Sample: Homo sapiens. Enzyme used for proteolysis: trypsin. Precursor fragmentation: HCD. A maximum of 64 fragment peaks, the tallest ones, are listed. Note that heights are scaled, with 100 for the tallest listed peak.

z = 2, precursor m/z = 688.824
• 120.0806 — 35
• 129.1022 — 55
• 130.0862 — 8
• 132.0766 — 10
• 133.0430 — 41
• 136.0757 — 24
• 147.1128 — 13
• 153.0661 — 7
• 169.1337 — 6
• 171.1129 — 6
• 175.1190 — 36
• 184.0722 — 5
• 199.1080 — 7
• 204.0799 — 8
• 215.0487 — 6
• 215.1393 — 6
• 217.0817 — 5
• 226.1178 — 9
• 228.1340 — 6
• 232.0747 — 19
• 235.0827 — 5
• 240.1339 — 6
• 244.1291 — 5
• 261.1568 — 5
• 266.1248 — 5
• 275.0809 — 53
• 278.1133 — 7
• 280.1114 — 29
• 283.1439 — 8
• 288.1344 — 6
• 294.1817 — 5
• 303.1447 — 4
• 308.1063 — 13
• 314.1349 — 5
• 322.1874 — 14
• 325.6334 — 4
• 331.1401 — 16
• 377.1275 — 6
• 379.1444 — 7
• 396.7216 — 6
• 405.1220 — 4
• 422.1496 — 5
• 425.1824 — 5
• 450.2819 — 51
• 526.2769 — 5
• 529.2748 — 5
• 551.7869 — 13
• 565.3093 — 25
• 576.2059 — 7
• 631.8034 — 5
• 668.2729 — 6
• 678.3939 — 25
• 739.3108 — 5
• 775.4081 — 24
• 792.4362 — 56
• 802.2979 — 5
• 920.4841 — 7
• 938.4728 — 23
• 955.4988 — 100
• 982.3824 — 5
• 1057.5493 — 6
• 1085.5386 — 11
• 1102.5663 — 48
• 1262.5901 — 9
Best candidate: [Carbamyl]-AC[Carbamidomethyl]FYNLDKFR
Confidence: secure
Other candidates: none close
Elemental formula: C62H89N17O17S
Source protein: Splicing factor 45 (RBM17, Q96I25)
Observed mass: 1375.633 Da
Order not shown by the fragments: none
Matched peaks: immonium F 120.0806 | immonium C(cam) 133.0430 | immonium Y 136.0757 | y1 175.1190 | int NL 228.1340 | int DK 244.1291 | b2 275.0809 | int YN 278.1133 | int C[Carbamidomethyl]F-CO 280.1114 | int C[Carbamidomethyl]F 308.1063 | y2 322.1874 | y6^2 396.7216 | b3 422.1496 | int FYN 425.1824 | y3 450.2819 | y8^2 551.7869 | y4 565.3093 | y9^2 631.8034 | y5 678.3939 | y6-NH3 775.4081 | y6 792.4362 | y7-NH3 938.4728 | y7 955.4988 | y8-NH3 1085.5386 | y8 1102.5663 | y9 1262.5901